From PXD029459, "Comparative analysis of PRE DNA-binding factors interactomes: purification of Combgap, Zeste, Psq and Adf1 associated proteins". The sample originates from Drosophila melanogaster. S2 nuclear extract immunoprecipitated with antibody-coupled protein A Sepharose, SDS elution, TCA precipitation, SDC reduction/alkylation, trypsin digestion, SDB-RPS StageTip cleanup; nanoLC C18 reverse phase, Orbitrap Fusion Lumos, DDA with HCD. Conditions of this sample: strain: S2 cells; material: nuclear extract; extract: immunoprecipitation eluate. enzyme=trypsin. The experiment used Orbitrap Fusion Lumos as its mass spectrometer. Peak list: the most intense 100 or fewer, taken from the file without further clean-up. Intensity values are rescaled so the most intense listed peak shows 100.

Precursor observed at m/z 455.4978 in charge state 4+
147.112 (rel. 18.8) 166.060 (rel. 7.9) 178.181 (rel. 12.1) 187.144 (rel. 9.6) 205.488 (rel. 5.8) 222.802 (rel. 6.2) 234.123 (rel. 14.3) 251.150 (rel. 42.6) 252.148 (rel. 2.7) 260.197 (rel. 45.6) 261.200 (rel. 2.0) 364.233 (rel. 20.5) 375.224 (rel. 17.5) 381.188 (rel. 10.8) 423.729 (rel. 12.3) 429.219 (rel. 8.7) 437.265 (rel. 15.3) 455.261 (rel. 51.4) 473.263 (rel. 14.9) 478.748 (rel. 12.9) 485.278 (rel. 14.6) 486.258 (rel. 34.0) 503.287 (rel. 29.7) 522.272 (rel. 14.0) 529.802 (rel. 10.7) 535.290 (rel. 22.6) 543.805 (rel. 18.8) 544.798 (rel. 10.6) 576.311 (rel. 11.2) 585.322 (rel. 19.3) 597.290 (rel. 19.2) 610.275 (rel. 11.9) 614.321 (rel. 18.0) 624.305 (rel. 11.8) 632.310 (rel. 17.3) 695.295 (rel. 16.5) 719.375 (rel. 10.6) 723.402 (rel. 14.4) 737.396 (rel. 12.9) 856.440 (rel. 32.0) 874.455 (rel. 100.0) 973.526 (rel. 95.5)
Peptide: IHLGNTTHVLTEQDLK, almost certain, 99%
Elemental formula: C79H131N23O26; Precursor error: -0.8 ppm; Intensity explained: 69%; Source protein: vesicle-fusing ATPase (Vps4, Q9Y162); Organism: Drosophila melanogaster; Measured neutral mass: 1817.962 Da; Order not shown by the fragments: I1-H2, G4-N5, T11-E12
What each peak is:
147.112,y1
251.150,b2
252.148,y4^2
260.197,y2
261.200,y2+i
364.233,b3
375.224,y3
423.729,y7^2
429.219,b8-NH3^2
473.263,y8^2
478.748,b9-NH3^2
485.278,y4-H2O
486.258,y4-NH3
503.287,y4
535.290,b5
543.805,b10^2
585.322,b11-H2O^2
614.321,y5-H2O
719.375,b7-H2O
737.396,b7
856.440,b8-H2O
874.455,b8
973.526,b9